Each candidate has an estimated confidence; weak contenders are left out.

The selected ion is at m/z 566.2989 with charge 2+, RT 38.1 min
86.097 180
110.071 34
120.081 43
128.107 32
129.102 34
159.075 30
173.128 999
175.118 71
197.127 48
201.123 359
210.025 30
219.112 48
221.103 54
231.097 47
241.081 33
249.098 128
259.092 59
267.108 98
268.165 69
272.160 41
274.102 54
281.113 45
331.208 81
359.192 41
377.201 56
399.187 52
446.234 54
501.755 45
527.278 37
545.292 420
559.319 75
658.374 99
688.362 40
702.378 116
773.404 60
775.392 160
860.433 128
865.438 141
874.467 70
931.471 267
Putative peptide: SIASDIPATEK
Confidence: 99%
Competing matches: n/a
Error: +1.2 ppm | Explained intensity: 65% | Bond coverage: 6 of 10 | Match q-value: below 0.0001 | From protein: Pyruvate carboxylase (RAM_08940, A0A9R0NT92) | Organism: Amycolatopsis mediterranei | Order not shown by the fragments: S1-I2, P7-A8, T9-K11
Ions assigned: 377.201: y3, 545.292: y5, 658.374: y6, 773.404: y7, 860.433: y8, 931.471: y9, 201.123: b2, 272.160: b3, 359.192: b4, 129.102: y1-H2O, 527.278: y5-H2O, 173.128: a2, 159.075: internal AS, 231.097: internal TE, 274.102: internal ASD, 399.187: internal PATE, 86.097: Imm-L/I
Probable second peptide in the scan: EEVSELDGVR, charge 2, m/z 566.78; its peaks: 175.118: y1, 259.092: b2, 331.208: y3, 446.234: y4, 559.319: y5, 688.362: y6, 775.392: y7, 874.467: y8

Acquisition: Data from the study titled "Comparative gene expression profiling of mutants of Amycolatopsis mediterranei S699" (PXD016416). The analysed material came from Amycolatopsis mediterranei S699. Sample details: material: cells. The proteins were cleaved with trypsin. Mass spectrometer used: Q Exactive.